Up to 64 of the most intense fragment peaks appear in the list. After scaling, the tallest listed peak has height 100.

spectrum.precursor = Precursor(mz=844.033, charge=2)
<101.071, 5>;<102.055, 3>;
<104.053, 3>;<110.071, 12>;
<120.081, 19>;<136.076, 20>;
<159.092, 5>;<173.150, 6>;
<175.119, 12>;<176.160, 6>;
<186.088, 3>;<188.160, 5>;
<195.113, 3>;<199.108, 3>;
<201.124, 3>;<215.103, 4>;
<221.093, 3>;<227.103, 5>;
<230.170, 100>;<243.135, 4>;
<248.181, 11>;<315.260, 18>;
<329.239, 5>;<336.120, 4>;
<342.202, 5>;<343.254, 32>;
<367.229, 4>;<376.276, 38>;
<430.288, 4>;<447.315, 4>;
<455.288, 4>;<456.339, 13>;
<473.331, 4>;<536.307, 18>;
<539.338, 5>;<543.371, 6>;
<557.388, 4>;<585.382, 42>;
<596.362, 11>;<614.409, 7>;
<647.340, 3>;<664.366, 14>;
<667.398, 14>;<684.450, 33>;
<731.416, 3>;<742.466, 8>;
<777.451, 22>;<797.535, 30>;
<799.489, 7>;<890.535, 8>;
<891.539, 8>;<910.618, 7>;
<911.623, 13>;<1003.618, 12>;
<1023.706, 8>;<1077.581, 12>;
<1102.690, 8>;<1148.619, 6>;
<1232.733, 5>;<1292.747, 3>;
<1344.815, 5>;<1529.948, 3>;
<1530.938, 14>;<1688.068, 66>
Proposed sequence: [+229.1629]-LLEVIILQC[+57.0215]K[+229.1629] (0.99)
Theoretical neutral mass: 1686.0519 Da
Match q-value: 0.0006
Identified fragments:
376.276 → y(1)
536.307 → y(2)
664.366 → y(3)
777.451 → y(4)
890.535 → y(5)
1003.618 → y(6)
1102.690 → y(7)
1344.815 → y(9)
343.254 → b(1)
456.339 → b(2)
585.382 → b(3)
684.450 → b(4)
797.535 → b(5)
910.618 → b(6)
1023.706 → b(7)
647.340 → y(3)-NH3
315.260 → a(1)
557.388 → a(3)
243.135 → int(LE)
342.202 → int(LEV)
455.288 → int(LEVI)
101.071 → imm(Q)
102.055 → imm(E)
230.170 → intact tag
891.539 → y(5) M+1

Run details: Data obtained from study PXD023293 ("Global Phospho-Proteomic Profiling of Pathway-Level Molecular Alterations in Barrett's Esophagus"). The sample was prepared from Homo sapiens. Sample conditions: material: esophageal biopsy; multiplexed: Barrett's esophagus, paired adjacent normal and non-Barrett's control biopsies. Protein cleavage by trypsin. The spectra were recorded on Q Exactive HF-X. Fragment m/z values are singly charged equivalents where a charge could be assigned, and as recorded otherwise.